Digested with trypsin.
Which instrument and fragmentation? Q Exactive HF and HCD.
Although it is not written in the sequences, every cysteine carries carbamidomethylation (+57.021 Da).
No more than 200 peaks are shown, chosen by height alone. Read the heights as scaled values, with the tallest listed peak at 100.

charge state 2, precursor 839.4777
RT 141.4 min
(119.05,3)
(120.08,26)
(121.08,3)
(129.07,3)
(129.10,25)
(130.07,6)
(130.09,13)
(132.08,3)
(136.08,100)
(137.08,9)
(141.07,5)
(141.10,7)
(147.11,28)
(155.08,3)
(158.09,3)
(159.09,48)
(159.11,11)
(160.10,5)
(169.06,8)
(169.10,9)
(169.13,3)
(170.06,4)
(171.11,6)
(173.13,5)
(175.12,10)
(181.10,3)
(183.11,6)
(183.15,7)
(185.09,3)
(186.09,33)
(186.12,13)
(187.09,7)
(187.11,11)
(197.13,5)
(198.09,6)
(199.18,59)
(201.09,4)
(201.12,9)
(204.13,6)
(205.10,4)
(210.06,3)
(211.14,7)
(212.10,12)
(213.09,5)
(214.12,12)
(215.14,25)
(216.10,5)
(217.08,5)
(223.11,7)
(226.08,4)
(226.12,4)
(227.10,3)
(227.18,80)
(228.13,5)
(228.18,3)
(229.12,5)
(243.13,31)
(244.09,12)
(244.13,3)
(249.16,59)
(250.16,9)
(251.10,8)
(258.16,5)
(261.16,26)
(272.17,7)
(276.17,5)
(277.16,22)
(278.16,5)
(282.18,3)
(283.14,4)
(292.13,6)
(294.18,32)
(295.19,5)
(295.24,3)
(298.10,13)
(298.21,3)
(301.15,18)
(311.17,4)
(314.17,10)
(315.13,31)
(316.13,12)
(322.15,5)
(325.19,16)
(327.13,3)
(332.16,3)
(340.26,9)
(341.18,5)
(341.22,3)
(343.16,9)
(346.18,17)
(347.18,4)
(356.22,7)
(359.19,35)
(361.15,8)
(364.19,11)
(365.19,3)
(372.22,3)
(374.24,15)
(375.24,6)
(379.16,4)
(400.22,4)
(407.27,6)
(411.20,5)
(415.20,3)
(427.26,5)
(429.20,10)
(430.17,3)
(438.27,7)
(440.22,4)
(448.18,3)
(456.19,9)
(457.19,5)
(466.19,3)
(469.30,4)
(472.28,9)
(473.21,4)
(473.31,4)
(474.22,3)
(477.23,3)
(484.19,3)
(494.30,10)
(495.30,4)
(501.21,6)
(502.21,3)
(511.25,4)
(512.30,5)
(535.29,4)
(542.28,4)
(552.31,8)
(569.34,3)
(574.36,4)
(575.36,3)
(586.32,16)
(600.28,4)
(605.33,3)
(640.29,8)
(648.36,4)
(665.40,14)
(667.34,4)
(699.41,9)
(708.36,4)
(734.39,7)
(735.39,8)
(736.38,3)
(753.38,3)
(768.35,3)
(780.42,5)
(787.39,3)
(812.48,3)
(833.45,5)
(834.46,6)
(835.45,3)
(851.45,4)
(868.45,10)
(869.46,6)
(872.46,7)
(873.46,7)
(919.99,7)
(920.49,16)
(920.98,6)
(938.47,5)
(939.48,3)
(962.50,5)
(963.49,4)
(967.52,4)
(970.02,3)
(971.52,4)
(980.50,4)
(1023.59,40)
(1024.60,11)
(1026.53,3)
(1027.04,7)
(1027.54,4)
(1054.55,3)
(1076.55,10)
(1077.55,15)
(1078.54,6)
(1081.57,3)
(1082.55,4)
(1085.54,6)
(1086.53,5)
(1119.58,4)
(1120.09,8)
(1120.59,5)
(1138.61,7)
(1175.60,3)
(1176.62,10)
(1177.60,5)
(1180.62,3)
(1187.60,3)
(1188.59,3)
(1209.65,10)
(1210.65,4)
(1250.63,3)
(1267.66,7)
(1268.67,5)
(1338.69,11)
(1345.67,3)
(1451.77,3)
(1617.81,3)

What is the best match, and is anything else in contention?
LLIEADPNIINLPDK
Posterior probability: 99%
Competing matches: none found

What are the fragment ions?
- y1, 147.11
- y3, 359.19
- y4, 472.28
- y5, 586.32
- y6, 699.41
- y7, 812.48
- y9, 1023.59
- y9^2, 512.30
- y10, 1138.61
- y11, 1209.65
- y11^2, 605.33
- y12, 1338.69
- y13, 1451.77
- b2, 227.18
- b3, 340.26
- b4, 469.30
- y1-18, 129.10
- y1-17, 130.09
- y3-18, 341.18
- a2, 199.18
- int IEA, 314.17
- int PNI, 325.19
- int DPN, 327.13
- int NII, 341.22
- int LIE, 356.22
- int LIEA, 427.26
- int IEAD, 429.20
- int PNII, 438.27
- int DPNI, 440.22
- int PNIIN, 552.31
- int PNIINL, 665.40
- b2 13C, 228.18
- y9 13C, 1024.60
- y11 13C, 1210.65

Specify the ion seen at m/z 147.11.
What appears at m/z 147.11 is y1, namely the last residue (K), charge 1+.

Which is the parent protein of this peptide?
26S proteasome non-ATPase regulatory subunit 10 (CELE_F40G9.17, C0Z1Y9, Caenorhabditis elegans), residues 136 to 150.